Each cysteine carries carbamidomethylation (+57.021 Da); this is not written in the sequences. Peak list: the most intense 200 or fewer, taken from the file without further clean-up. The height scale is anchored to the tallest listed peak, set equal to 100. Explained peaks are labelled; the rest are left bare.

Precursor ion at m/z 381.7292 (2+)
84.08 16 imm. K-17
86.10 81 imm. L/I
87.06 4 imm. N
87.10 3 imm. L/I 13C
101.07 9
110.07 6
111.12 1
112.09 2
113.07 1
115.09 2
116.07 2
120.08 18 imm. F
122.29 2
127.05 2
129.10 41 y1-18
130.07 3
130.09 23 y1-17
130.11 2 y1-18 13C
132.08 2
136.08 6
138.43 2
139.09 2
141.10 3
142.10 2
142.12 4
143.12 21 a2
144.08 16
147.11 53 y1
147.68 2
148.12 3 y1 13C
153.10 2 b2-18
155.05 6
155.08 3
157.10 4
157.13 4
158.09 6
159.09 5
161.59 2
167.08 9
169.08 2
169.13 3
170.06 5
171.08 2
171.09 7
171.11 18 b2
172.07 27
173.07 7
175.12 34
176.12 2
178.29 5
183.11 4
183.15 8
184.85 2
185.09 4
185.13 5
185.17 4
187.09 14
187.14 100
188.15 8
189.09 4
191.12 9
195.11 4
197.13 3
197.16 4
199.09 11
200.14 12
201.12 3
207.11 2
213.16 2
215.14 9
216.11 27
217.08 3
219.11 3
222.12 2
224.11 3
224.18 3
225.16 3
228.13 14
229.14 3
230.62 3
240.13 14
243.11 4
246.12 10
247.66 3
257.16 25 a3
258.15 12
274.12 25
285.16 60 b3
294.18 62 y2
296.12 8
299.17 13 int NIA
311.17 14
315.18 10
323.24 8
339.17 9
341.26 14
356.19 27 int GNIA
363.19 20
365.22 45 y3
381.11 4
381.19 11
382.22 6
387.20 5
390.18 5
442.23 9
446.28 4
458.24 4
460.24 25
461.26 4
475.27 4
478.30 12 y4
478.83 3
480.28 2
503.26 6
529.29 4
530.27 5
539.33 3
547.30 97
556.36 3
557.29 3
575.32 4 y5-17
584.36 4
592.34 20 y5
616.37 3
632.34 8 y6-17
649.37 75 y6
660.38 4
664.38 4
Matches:
- LGNIAFK - 99%
PTMs: none | Formula: C36H59N9O9 | Calculated mass: 761.4436 Da | Precursor mass error: +0.4 ppm | Protein match: Myosin-9 (Myh9, Q8VDD5) | Location: 349-355 | Organism: Mus musculus | Measured neutral mass: 761.444 Da | Peptide ends: one end was not made by the enzyme | Order taken from the database: none

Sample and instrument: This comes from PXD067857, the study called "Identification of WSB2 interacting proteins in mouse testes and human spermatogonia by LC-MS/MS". Species listed for the study: Homo sapiens and Mus musculus. Conditions of this sample: material: testis lysate; treatment: anti-WSB2 pull-down. Proteolysis: trypsin. Spectrometer: Orbitrap Fusion Lumos. Processing: isotope clusters collapsed and converted to charge 1; other peaks left as measured.